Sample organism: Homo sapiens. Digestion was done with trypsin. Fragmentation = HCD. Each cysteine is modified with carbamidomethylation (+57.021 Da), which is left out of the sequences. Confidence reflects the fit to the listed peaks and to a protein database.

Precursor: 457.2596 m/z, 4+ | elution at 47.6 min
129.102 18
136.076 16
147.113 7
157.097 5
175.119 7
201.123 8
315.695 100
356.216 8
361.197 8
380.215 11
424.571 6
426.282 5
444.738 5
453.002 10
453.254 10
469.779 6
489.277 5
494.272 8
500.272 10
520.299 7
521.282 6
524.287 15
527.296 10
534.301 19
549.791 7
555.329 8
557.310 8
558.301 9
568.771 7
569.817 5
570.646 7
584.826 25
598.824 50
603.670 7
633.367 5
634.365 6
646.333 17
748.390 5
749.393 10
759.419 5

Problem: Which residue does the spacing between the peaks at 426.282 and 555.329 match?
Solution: The residue mass of glutamate (E) is 129.043, which matches the gap of 129.047.

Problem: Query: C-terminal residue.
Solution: The residue is arginine (R).

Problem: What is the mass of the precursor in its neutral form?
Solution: Using (m/z − 1.00728) × 4, the mass is 1825.009 Da.

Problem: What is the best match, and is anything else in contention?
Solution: VRGLERQVEELRWR
Confidence: 99%

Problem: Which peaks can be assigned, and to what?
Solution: 175.119 y(1) | 315.695 y(4)++ | 356.216 b(6)++ | 361.197 y(2) | 380.215 y(5)++ | 424.571 y(9)+++ | 426.282 b(4) | 444.738 y(6)++ | 453.002 p-NH3++++ | 453.254 p-NH3++++ iso1 | 469.779 b(8)++ | 489.277 b(12)+++ | 494.272 y(7)++ | 500.272 y(3)-NH3 | 524.287 y(12)+++ | 527.296 internal LERQ | 534.301 b(9)++ | 549.791 y(8)-NH3++ | 555.329 b(5) | 558.301 y(8)++ | 598.824 b(10)++ | 759.419 y(5)

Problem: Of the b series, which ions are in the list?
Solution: b4, b5, b6, b8, b9, b10 and b12.

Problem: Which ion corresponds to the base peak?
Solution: The peak at m/z 315.695 is y(4)++: the last 4 residues (LRWR), charge 2+.

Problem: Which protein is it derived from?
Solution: Voltage-gated monoatomic cation channel TMEM109 (TMEM109, Q9BVC6), residues 216 to 229.

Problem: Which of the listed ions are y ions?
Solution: y1, y2, y4, y5, y6, y7, y8, y9 and y12.